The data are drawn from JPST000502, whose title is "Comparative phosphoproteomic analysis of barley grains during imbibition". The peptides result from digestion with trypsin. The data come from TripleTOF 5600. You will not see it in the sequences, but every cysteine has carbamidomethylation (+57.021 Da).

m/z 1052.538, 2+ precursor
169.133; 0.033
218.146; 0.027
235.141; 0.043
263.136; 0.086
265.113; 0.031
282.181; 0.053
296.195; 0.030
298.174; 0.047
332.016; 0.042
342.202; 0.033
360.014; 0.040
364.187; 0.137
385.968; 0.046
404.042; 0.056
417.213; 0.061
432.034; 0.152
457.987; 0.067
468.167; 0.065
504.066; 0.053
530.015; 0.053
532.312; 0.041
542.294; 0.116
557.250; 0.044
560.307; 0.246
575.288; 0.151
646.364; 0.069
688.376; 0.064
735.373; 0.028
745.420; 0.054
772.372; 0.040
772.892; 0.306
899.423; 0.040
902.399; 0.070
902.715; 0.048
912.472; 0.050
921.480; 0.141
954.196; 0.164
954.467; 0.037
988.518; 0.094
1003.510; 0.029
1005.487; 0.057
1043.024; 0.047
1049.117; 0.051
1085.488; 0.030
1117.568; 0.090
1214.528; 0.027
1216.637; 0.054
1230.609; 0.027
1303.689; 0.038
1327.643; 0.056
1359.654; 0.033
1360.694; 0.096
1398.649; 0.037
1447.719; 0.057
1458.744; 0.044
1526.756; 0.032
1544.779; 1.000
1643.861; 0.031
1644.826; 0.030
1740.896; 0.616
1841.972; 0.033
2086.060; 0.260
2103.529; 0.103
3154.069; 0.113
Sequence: VYTPVPSGSVEGWVWELAK (near certain)
Bond coverage: 14 of 18 | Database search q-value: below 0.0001 | Observed mass: 2103.061 Da | Order not shown by the fragments: V1-Y2, G12-W13, E16-L17, A18-K19
Assignments: 218.146 -> y2 | 235.141 -> a2 | 263.136 -> b2 | 298.174 -> int(TPV) | 364.187 -> b3 | 532.312 -> a5 | 542.294 -> b5-H2O | 560.307 -> b5 | 646.364 -> y5 | 745.420 -> y6 | 772.892 -> y14++ | 912.472 -> y17-H2O++ | 921.480 -> y17++ | 988.518 -> y8 | 1117.568 -> y9 | 1216.637 -> y10 | 1303.689 -> y11 | 1359.654 -> b13 | 1360.694 -> y12 | 1447.719 -> y13 | 1458.744 -> b14 | 1526.756 -> y14-H2O | 1544.779 -> y14 | 1643.861 -> y15 | 1644.826 -> b15 | 1740.896 -> y16 | 1841.972 -> y17